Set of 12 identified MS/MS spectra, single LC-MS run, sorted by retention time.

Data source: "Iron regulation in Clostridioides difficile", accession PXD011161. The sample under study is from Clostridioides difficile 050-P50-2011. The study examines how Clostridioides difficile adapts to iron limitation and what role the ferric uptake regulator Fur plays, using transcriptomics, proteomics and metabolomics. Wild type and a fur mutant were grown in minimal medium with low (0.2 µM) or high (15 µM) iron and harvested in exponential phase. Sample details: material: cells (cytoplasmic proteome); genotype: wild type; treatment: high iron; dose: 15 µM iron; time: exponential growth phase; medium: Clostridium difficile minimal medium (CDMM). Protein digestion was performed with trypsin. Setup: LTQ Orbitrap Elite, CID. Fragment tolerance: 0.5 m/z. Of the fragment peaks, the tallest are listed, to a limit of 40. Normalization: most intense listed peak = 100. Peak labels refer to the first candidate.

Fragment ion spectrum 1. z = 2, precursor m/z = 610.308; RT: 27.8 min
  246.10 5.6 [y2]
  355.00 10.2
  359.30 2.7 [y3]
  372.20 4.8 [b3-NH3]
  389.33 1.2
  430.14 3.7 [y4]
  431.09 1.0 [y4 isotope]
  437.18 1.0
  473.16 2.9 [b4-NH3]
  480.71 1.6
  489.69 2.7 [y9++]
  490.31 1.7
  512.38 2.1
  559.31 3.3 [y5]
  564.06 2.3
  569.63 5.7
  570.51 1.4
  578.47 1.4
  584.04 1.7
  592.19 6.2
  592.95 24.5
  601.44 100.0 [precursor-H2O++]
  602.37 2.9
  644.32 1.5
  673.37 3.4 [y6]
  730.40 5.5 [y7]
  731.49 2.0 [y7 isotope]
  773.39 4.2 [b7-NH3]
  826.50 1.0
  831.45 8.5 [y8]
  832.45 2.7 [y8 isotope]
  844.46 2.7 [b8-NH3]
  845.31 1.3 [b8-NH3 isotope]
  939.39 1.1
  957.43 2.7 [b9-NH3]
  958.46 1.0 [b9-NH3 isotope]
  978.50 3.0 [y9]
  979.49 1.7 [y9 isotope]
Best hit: QLM[+15.9949]TGNEAIAR, 99%

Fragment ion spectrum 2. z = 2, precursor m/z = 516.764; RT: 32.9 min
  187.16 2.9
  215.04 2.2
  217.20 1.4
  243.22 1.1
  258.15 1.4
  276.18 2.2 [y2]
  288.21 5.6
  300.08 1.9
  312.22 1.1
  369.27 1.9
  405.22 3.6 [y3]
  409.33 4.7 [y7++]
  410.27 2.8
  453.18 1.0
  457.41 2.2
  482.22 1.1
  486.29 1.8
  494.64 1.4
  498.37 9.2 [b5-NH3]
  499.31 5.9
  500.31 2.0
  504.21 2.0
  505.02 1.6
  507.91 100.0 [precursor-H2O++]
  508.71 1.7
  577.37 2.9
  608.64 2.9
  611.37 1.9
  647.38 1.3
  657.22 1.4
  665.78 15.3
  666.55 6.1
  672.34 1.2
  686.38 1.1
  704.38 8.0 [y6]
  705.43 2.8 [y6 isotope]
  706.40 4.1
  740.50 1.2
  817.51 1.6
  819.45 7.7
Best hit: QSIGELEEK, 99%

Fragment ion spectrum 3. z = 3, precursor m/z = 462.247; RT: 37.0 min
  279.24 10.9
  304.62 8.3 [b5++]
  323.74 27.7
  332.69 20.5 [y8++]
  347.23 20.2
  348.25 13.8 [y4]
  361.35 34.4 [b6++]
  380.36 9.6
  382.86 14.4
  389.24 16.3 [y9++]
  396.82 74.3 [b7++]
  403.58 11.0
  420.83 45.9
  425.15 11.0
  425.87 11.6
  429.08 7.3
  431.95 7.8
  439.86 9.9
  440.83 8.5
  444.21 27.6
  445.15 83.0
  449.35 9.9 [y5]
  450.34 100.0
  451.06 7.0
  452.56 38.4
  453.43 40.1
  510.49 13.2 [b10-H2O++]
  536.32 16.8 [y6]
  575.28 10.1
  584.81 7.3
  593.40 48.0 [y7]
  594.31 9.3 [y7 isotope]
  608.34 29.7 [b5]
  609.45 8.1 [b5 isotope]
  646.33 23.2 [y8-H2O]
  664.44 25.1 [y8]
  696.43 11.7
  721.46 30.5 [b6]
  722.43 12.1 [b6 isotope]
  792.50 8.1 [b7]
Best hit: M[+15.9949]PHLLIAGSTGSGK, 90%

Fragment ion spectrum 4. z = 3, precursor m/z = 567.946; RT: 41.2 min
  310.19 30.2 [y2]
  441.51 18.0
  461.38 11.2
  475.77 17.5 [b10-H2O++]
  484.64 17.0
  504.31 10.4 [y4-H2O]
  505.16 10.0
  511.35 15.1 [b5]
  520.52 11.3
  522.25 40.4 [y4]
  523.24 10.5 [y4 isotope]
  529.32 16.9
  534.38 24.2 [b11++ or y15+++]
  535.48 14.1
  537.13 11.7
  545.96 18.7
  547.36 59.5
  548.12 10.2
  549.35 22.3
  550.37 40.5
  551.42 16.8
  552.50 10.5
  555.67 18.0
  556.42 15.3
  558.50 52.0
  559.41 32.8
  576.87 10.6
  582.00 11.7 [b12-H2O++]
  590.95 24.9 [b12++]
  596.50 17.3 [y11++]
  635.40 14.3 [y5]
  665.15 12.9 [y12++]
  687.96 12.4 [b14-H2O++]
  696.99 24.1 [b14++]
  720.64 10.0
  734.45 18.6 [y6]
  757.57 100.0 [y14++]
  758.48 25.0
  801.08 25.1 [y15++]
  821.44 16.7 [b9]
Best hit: TSGQHPGGVM[+15.9949]VIPDYK, 99%

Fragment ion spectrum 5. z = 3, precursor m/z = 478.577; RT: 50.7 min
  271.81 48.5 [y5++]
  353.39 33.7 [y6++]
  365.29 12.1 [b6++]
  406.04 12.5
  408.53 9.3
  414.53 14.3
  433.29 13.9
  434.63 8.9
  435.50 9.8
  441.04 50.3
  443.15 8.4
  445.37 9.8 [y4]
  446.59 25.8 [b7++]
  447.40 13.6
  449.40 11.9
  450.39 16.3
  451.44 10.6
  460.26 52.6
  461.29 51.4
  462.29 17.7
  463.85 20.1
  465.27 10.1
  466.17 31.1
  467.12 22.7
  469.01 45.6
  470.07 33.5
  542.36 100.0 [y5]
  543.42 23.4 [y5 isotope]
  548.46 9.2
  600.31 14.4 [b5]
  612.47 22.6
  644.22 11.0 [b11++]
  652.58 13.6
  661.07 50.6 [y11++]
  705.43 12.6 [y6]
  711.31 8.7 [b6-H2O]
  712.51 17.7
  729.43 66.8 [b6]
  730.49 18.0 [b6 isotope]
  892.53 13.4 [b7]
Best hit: IEDELEYPGQIK, 90%

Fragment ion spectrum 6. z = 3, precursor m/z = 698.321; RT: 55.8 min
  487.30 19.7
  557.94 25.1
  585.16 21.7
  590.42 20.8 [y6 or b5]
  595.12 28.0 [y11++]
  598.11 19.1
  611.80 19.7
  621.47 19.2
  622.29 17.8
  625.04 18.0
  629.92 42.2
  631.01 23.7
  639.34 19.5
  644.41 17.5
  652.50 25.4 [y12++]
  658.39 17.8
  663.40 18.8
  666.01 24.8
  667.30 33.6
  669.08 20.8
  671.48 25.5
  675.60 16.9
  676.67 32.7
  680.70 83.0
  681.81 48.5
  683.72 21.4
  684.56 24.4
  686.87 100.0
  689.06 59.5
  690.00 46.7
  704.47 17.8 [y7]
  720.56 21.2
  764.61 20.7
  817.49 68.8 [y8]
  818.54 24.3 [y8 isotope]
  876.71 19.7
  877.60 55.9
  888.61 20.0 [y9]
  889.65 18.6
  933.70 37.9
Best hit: EKNM[+15.9949]ASIDWNALNADAEGK, 90%

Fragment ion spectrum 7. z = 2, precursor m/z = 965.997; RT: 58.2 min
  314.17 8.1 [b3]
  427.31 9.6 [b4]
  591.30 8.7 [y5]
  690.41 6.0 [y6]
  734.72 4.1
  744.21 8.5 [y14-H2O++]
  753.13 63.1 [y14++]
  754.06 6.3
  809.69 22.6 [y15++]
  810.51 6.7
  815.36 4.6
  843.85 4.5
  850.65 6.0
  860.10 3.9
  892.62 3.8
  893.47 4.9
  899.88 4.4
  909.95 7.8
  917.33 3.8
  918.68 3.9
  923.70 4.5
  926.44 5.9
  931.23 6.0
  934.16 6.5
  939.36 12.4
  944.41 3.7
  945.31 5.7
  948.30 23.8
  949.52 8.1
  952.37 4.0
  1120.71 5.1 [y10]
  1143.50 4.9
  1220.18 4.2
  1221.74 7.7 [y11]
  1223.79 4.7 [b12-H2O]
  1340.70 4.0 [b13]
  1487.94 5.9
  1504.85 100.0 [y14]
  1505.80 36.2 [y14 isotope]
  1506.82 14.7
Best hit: AEIIPADTETSLVVEESK, 90%

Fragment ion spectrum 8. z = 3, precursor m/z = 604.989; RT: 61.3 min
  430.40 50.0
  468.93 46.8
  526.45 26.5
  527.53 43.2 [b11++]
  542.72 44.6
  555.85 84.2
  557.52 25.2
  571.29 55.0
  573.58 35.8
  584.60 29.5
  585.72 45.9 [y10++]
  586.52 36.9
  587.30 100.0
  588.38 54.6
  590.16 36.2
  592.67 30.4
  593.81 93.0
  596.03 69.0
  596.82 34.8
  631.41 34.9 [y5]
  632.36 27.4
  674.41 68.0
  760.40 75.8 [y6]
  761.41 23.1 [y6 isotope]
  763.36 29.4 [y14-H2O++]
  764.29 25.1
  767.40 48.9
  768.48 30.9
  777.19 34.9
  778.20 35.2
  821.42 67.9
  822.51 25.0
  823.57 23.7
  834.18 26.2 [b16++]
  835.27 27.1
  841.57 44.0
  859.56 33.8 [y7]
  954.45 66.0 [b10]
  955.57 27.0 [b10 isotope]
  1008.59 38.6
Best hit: LGVGANMPTLVENQELK, 90%

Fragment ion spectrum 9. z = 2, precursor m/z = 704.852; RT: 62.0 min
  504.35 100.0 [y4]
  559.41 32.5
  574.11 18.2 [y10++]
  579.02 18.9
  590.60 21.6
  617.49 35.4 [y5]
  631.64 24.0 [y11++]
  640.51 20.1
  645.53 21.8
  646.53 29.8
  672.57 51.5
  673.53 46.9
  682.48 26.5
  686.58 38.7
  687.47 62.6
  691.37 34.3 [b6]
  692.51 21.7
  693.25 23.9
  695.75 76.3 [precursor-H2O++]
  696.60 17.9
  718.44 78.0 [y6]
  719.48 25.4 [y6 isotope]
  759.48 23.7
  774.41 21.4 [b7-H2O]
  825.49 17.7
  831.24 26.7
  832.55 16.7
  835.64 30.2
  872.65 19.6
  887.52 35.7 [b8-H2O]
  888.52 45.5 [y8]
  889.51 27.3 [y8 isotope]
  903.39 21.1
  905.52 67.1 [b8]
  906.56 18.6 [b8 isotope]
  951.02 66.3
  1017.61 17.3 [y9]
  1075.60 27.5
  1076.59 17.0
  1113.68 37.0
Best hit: FDEEGITIPYPK, 99%

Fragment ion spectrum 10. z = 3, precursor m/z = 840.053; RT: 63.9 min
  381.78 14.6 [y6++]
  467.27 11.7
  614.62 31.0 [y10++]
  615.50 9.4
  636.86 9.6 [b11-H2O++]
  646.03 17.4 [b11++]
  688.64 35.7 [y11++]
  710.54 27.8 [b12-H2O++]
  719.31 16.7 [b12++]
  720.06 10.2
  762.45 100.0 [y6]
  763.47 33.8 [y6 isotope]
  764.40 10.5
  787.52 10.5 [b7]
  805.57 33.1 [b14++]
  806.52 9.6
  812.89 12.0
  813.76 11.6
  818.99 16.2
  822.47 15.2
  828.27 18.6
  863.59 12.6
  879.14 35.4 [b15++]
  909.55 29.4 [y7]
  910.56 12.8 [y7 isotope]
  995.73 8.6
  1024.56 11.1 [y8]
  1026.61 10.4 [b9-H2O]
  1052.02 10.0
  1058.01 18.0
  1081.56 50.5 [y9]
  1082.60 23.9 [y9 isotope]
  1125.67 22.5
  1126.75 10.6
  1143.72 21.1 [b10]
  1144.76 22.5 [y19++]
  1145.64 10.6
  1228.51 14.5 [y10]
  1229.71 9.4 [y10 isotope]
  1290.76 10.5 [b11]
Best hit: ETGEIKEQEVFM[+15.9949]GDFPLM[+15.9949]TER, 90%

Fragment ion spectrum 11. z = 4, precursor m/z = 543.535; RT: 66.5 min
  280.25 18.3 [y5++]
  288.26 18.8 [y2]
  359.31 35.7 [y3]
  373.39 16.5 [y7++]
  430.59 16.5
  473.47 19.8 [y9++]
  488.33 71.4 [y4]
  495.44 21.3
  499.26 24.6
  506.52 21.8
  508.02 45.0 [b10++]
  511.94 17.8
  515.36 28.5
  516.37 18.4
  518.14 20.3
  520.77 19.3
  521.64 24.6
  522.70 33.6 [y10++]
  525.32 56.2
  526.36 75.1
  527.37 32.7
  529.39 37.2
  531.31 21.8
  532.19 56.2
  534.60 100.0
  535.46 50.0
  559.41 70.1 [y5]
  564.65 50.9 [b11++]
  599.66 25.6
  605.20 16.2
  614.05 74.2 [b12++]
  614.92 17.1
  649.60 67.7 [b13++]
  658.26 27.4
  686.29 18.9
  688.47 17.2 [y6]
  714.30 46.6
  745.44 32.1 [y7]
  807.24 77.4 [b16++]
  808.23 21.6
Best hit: VAEGEKESAILVAEGEAEAIR, 99%

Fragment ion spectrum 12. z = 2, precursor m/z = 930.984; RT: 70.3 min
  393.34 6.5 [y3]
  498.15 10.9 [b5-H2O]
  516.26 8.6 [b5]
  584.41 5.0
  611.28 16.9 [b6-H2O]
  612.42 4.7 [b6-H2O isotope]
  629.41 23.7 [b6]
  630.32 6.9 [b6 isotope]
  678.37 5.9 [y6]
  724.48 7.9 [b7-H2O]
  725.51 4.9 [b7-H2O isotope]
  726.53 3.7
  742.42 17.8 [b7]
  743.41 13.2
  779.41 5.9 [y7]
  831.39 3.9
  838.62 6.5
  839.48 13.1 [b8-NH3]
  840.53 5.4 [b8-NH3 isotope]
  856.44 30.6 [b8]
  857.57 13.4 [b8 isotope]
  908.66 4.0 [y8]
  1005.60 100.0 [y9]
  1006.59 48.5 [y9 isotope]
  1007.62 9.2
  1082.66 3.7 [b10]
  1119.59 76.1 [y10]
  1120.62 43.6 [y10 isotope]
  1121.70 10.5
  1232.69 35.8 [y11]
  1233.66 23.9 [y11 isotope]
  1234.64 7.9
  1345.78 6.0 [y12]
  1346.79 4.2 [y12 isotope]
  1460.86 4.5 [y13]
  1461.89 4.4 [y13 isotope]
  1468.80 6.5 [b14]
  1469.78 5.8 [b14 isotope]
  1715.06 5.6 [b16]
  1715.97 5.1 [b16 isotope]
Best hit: ISAEDIINPETGEVFVK, 99%